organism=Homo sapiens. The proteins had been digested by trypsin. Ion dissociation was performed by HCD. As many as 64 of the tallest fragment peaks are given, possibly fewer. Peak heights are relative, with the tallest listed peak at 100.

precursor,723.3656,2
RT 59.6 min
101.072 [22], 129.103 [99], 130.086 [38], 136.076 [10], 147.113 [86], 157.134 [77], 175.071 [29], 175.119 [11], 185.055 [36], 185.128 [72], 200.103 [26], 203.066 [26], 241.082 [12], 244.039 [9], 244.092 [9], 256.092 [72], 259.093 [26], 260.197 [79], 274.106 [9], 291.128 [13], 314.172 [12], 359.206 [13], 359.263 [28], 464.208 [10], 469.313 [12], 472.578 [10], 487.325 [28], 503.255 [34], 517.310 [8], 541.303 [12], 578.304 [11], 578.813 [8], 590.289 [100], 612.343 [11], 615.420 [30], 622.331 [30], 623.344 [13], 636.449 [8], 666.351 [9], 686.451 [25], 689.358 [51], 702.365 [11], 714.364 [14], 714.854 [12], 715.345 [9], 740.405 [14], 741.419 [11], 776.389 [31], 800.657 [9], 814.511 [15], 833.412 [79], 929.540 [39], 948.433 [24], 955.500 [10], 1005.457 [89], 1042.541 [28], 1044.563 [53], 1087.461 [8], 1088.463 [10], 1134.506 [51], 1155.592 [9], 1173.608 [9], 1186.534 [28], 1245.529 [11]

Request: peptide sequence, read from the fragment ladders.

The precursor ion at m/z 723.3656 carries charge 2+, so its neutral mass is 1444.717 Da.

The y series is read from the C-terminus and starts from water plus a proton (19.018):
y1 147.113: +128.095 = K
y2 260.197: +113.084 = L/I
y3 359.263: +99.066 = V
y4 487.325: +128.062 = Q
y5 615.420: +128.095 = K
y6 686.451: +71.031 = A
y7 814.511: +128.060 = Q
y8 929.540: +115.029 = D
y9 1044.563: +115.023 = D
From the final y ion to the full peptide (MH+): 401.16 = unidentified residues

b ions in order from the N-terminus, measured from a proton (1.007):
b2 203.066: +202.059 = possibly A + M, or D + S
b3 274.106: +71.040 = A
b 1087.461: +813.355 = unidentified residues
b 1186.534: +99.073 = V
MH+ - H2O - last b ion: 241.18 = possibly K + L/I

Between the cleavages of b 274.106 and y 1044.563, by the precursor mass: 128.06 = Q

Combined: <gap 202.059>AQDDQAKQVLK. These steps give only the mass of each gap. L = Leu or Ile.

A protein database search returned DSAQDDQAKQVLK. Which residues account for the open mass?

202.059 = DS (calculated 202.059)
The whole peptide comes to 1444.716 Da, against 1444.717 measured.

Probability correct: 99%
Fragment matches:
* 101.07 = imm Q
* 129.10 = y1-H2O
* 130.09 = y1-NH3
* 147.11 = y1
* 175.07 = a2
* 185.06 = b2-H2O
* 203.07 = b2
* 256.09 = b3-H2O
* 260.20 = y2
* 274.11 = b3
* 359.26 = y3
* 469.31 = y4-H2O
* 487.33 = y4
* 578.30 = y10-NH3++
* 615.42 = y5
* 622.33 = y11++
* 686.45 = y6
* 714.36 = prec-H2O++
* 714.85 = prec-NH3++
* 814.51 = y7
* 929.54 = y8
* 1044.56 = y9
* 1087.46 = b10
* 1088.46 = b10 isotope
* 1155.59 = y10-NH3
* 1186.53 = b11
Apparently also in the isolation window: ALEEGDGSVSGSSPR (2+, m/z 724.33): y1 175.12, b2 185.13, b3 314.17, y5 503.26, y6 590.29, y7 689.36, y8 776.39, y9 833.41, y10 948.43, y11 1005.46, y12 1134.51